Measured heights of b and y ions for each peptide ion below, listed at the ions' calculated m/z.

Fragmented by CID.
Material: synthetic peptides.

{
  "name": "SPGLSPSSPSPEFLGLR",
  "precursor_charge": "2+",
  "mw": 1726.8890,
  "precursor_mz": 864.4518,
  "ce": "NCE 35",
  "ions": [[242.114, 1, "b3"], [288.203, 1, "y2"], [345.224, 4, "y3"], [355.198, 6, "b4"], [442.230, 14, "b5"], [458.309, 3, "y4"], [508.282, 2, "y9++"], [539.282, 1, "b6"], [551.798, 2, "y10++"], [595.314, 1, "y11++"], [605.377, 6, "y5"], [626.314, 3, "b7"], [643.841, 21, "y12++"], [687.357, 20, "y13++"], [713.346, 6, "b8"], [734.420, 1, "y6"], [743.899, 1, "y14++"], [772.409, 4, "y15++"], [810.399, 1, "b9"], [820.936, 10, "y16++"], [831.472, 11, "y7"], [897.431, 2, "b10"], [918.504, 3, "y8"], [994.484, 1, "b11"], [1015.557, 54, "y9"], [1102.589, 12, "y10"], [1123.527, 3, "b12"], [1189.621, 6, "y11"], [1270.595, 2, "b13"], [1286.674, 100, "y12"], [1373.706, 33, "y13"], [1383.679, 3, "b14"], [1440.701, 1, "b15"], [1486.790, 1, "y14"], [1543.812, 2, "y15"], [1553.785, 2, "b16"], [1640.864, 1, "y16"]]
}

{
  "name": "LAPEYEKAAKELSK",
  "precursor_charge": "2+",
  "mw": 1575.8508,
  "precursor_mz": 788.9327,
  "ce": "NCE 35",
  "ions": [[234.145, 1, "y2"], [282.181, 1, "b3"], [347.229, 3, "y3"], [411.224, 1, "b4"], [416.216, 1, "b7++"], [437.771, 1, "y8++"], [476.271, 4, "y4"], [487.253, 1, "b9++"], [502.293, 1, "y9++"], [551.301, 1, "b10++"], [574.287, 1, "b5"], [583.824, 4, "y10++"], [604.366, 3, "y5"], [615.822, 1, "b11++"], [648.346, 3, "y11++"], [672.364, 1, "b12++"], [675.404, 7, "y6"], [696.872, 100, "y12++"], [703.330, 3, "b6"], [715.880, 3, "b13++"], [732.391, 6, "y13++"], [746.441, 10, "y7"], [831.425, 1, "b7"], [874.536, 8, "y8"], [902.462, 3, "b8"], [973.499, 4, "b9"], [1003.578, 6, "y9"], [1101.594, 3, "b10"], [1166.642, 6, "y10"], [1230.636, 2, "b11"], [1295.684, 1, "y11"], [1343.721, 4, "b12"], [1392.737, 4, "y12"], [1430.753, 2, "b13"], [1463.774, 1, "y13"]]
}

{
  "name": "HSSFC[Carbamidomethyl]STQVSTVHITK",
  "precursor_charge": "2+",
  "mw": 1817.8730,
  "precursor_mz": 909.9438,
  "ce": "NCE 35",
  "ions": [[312.130, 1, "b3"], [361.245, 10, "y3"], [459.199, 4, "b4"], [468.187, 1, "b8++"], [498.303, 39, "y4"], [517.722, 5, "b9++"], [557.317, 1, "y10++"], [597.372, 12, "y5"], [611.761, 1, "b11++"], [619.229, 12, "b5"], [661.296, 2, "b12++"], [680.848, 8, "y12++"], [698.420, 13, "y6"], [706.261, 14, "b6"], [729.825, 100, "b13++"], [785.452, 68, "y7"], [786.367, 79, "b14++"], [797.898, 21, "y14++"], [807.309, 12, "b7"], [836.891, 51, "b15++"], [841.414, 42, "y15++"], [884.520, 29, "y8"], [935.368, 20, "b8"], [1012.579, 19, "y9"], [1034.436, 58, "b9"], [1113.626, 24, "y10"], [1121.468, 12, "b10"], [1200.658, 31, "y11"], [1222.516, 7, "b11"], [1321.584, 74, "b12"], [1360.689, 31, "y12"], [1458.643, 24, "b13"], [1507.757, 24, "y13"], [1571.727, 8, "b14"], [1594.789, 59, "y14"], [1681.821, 10, "y15"]]
}

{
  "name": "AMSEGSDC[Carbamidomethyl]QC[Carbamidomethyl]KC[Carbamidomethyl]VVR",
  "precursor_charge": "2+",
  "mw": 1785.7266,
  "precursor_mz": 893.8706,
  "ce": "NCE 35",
  "ions": [[274.187, 2, "y2"], [290.117, 1, "b3"], [373.256, 10, "y3"], [419.159, 1, "b4"], [475.239, 1, "y7++"], [476.181, 5, "b5"], [533.286, 33, "y4"], [555.254, 16, "y8++"], [563.213, 3, "b6"], [656.284, 14, "y10++"], [661.381, 23, "y5"], [678.240, 9, "b7"], [684.794, 57, "y11++"], [707.746, 2, "b12++"], [749.316, 26, "y12++"], [757.281, 2, "b13++"], [792.832, 100, "y13++"], [806.815, 3, "b14++"], [821.412, 32, "y6"], [838.271, 3, "b8"], [858.352, 28, "y14++"], [949.471, 20, "y7"], [966.329, 2, "b9"], [1109.501, 64, "y8"], [1126.360, 3, "b10"], [1224.528, 17, "y9"], [1254.455, 4, "b11"], [1311.560, 6, "y10"], [1368.582, 14, "y11"], [1414.485, 3, "b12"], [1497.624, 1, "y12"], [1513.554, 7, "b13"], [1584.656, 9, "y13"], [1612.622, 14, "b14"]]
}

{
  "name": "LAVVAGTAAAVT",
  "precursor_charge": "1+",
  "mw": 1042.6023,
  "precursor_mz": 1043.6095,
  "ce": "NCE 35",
  "ions": [[383.265, 1, "b4"], [432.245, 1, "y5"], [454.302, 1, "b5"], [511.324, 1, "b6"], [533.293, 1, "y6"], [590.314, 1, "y7"], [612.372, 1, "b7"], [661.352, 1, "y8"], [683.409, 5, "b8"], [754.446, 12, "b9"], [760.420, 1, "y9"], [825.483, 61, "b10"], [859.488, 1, "y10"], [924.551, 100, "b11"], [930.525, 3, "y11"]]
}

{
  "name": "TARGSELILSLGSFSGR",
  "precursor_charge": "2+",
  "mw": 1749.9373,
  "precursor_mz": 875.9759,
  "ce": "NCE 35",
  "ions": [[319.172, 4, "y3"], [329.193, 14, "b3"], [386.215, 4, "b4"], [462.251, 2, "y9++"], [466.241, 9, "y4"], [471.274, 3, "b9++"], [473.247, 8, "b5"], [514.790, 2, "b10++"], [553.273, 18, "y5"], [571.332, 8, "b11++"], [575.335, 6, "y11++"], [602.289, 53, "b6"], [610.294, 37, "y6"], [639.856, 5, "y12++"], [643.359, 7, "b13++"], [683.372, 2, "y13++"], [711.883, 7, "y14++"], [715.373, 23, "b7"], [716.893, 9, "b14++"], [723.378, 34, "y7"], [760.409, 6, "b15++"], [788.920, 7, "b16++"], [789.934, 18, "y15++"], [810.410, 80, "y8"], [828.457, 43, "b8"], [923.495, 85, "y9"], [941.541, 51, "b9"], [1028.573, 23, "b10"], [1036.579, 58, "y10"], [1141.658, 33, "b11"], [1149.663, 100, "y11"], [1198.679, 16, "b12"], [1278.705, 14, "y12"], [1285.711, 13, "b13"], [1365.737, 14, "y13"], [1422.759, 71, "y14"], [1432.779, 11, "b14"], [1519.812, 5, "b15"], [1576.833, 16, "b16"], [1578.860, 2, "y15"]]
}

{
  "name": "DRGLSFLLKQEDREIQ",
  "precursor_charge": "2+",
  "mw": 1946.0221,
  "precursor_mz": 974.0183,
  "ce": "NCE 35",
  "ions": [[272.135, 1, "b2"], [329.157, 1, "b3"], [389.203, 1, "y3"], [442.241, 1, "b4"], [523.267, 1, "y8++"], [529.273, 1, "b5"], [545.304, 17, "y4"], [636.351, 1, "y10++"], [644.356, 1, "b11++"], [660.331, 9, "y5"], [676.341, 1, "b6"], [753.402, 1, "y12++"], [779.920, 4, "b13++"], [789.374, 5, "y6"], [789.425, 5, "b7"], [809.944, 1, "y13++"], [838.454, 1, "y14++"], [844.442, 15, "b14++"], [900.984, 18, "b15++"], [902.509, 5, "b8"], [916.505, 100, "y15++"], [1030.604, 4, "b9"], [1045.527, 4, "y8"], [1158.611, 4, "y9"], [1158.663, 4, "b10"], [1271.695, 2, "y10"], [1287.706, 12, "b11"], [1402.733, 18, "b12"], [1418.764, 1, "y11"], [1505.796, 1, "y12"], [1558.834, 1, "b13"], [1618.880, 1, "y13"], [1675.901, 3, "y14"], [1687.876, 1, "b14"], [1800.960, 1, "b15"]]
}

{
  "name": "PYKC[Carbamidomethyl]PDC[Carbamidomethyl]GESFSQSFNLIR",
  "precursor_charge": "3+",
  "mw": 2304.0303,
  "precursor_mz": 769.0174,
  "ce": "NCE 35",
  "ions": [[258.169, 1, "y4++"], [261.123, 6, "b2"], [275.128, 1, "b4++"], [288.203, 8, "y2"], [331.703, 1, "y5++"], [375.219, 1, "y6++"], [381.168, 4, "b6++"], [389.218, 13, "b3"], [401.287, 7, "y3"], [439.248, 2, "y7++"], [461.183, 4, "b7++"], [482.764, 5, "y8++"], [489.694, 2, "b8++"], [515.330, 26, "y4"], [549.249, 20, "b4"], [554.215, 21, "b9++"], [556.298, 5, "y9++"], [597.731, 11, "b10++"], [599.814, 5, "y10++"], [646.302, 6, "b5"], [662.398, 66, "y5"], [664.336, 6, "y11++"], [671.266, 28, "b11++"], [692.846, 6, "y12++"], [714.782, 13, "b12++"], [749.430, 100, "y6"], [761.329, 18, "b6"], [772.862, 1, "y13++"], [778.811, 8, "b13++"], [822.327, 15, "b14++"], [830.375, 3, "y14++"], [877.489, 60, "y7"], [878.902, 44, "y15++"], [895.861, 5, "b15++"], [921.359, 10, "b7"], [952.883, 16, "b16++"], [958.917, 31, "y16++"], [964.521, 97, "y8"], [978.381, 6, "b8"], [1009.425, 17, "b17++"], [1065.967, 25, "b18++"], [1107.423, 18, "b9"], [1111.589, 26, "y9"], [1194.455, 10, "b10"], [1198.621, 23, "y10"], [1327.664, 2, "y11"], [1341.524, 9, "b11"], [1384.686, 4, "y12"], [1428.556, 6, "b12"], [1544.716, 2, "y13"], [1556.615, 1, "b13"], [1643.646, 1, "b14"], [1756.796, 1, "y15"]]
}

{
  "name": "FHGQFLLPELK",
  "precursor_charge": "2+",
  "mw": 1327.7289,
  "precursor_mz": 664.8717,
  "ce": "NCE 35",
  "ions": [[260.197, 14, "y2"], [285.135, 48, "b2"], [300.192, 1, "y5++"], [309.145, 1, "b5++"], [342.156, 6, "b3"], [389.239, 1, "y3"], [422.229, 1, "b7++"], [430.268, 1, "y7++"], [470.215, 7, "b4"], [486.292, 60, "y4"], [494.297, 1, "y8++"], [535.277, 1, "b9++"], [591.338, 37, "y10++"], [591.819, 37, "b10++"], [599.376, 17, "y5"], [617.283, 10, "b5"], [712.460, 14, "y6"], [730.367, 16, "b6"], [843.451, 57, "b7"], [859.529, 18, "y7"], [940.504, 1, "b8"], [987.587, 8, "y8"], [1044.609, 100, "y9"], [1069.547, 16, "b9"], [1181.668, 1, "y10"], [1182.631, 6, "b10"]]
}

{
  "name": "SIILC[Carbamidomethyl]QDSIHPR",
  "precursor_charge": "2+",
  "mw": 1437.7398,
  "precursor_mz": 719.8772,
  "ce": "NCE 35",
  "ions": [[272.172, 41, "y2"], [314.207, 23, "b3"], [409.231, 56, "y3"], [427.292, 19, "b4"], [506.735, 69, "y8++"], [522.315, 18, "y4"], [563.277, 49, "y9++"], [587.322, 31, "b5"], [609.347, 53, "y5"], [619.819, 100, "y10++"], [676.361, 65, "y11++"], [715.381, 3, "b6"], [724.374, 5, "y6"], [830.408, 10, "b7"], [852.432, 48, "y7"], [917.440, 4, "b8"], [1012.463, 44, "y8"], [1030.524, 4, "b9"], [1125.547, 42, "y9"], [1167.583, 92, "b10"], [1238.631, 13, "y10"], [1264.635, 5, "b11"]]
}

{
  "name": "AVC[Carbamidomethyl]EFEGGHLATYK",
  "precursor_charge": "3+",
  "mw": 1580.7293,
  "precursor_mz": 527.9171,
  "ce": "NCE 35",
  "ions": [[155.592, 1, "y2++"], [171.113, 4, "b2"], [206.116, 1, "y3++"], [298.176, 1, "y5++"], [310.176, 1, "y2"], [331.143, 3, "b3"], [366.706, 1, "y6++"], [395.216, 1, "y7++"], [411.224, 1, "y3"], [423.727, 3, "y8++"], [460.186, 1, "b4"], [482.261, 1, "y4"], [488.248, 1, "y9++"], [494.203, 1, "b9++"], [550.745, 1, "b10++"], [561.783, 6, "y10++"], [586.264, 1, "b11++"], [595.345, 1, "y5"], [607.254, 1, "b5"], [626.304, 15, "y11++"], [636.788, 1, "b12++"], [706.319, 100, "y12++"], [718.319, 1, "b13++"], [732.404, 1, "y6"], [736.297, 1, "b6"], [755.853, 1, "y13++"], [789.425, 1, "y7"], [793.319, 1, "b7"], [846.447, 1, "y8"], [850.340, 1, "b8"], [975.489, 1, "y9"], [987.399, 1, "b9"], [1100.483, 1, "b10"], [1122.558, 1, "y10"], [1171.520, 1, "b11"], [1251.600, 1, "y11"], [1272.568, 1, "b12"]]
}

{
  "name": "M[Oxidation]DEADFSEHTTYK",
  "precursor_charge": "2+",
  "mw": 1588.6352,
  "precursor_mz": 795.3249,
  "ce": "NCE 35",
  "ions": [[263.070, 18, "b2"], [310.176, 11, "y2"], [392.112, 25, "b3"], [411.224, 14, "y3"], [463.149, 13, "b4"], [506.740, 5, "y8++"], [512.271, 26, "y4"], [564.254, 4, "y9++"], [578.176, 37, "b5"], [590.217, 2, "b10++"], [599.772, 12, "y10++"], [649.330, 45, "y5"], [664.294, 64, "y11++"], [721.807, 7, "y12++"], [722.272, 7, "b12++"], [725.245, 11, "b6"], [778.373, 52, "y6"], [812.277, 3, "b7"], [865.405, 72, "y7"], [941.319, 8, "b8"], [1012.473, 100, "y8"], [1078.378, 18, "b9"], [1127.500, 85, "y9"], [1179.426, 19, "b10"], [1198.537, 66, "y10"], [1280.474, 8, "b11"], [1327.580, 17, "y11"], [1442.607, 5, "y12"], [1443.537, 13, "b12"]]
}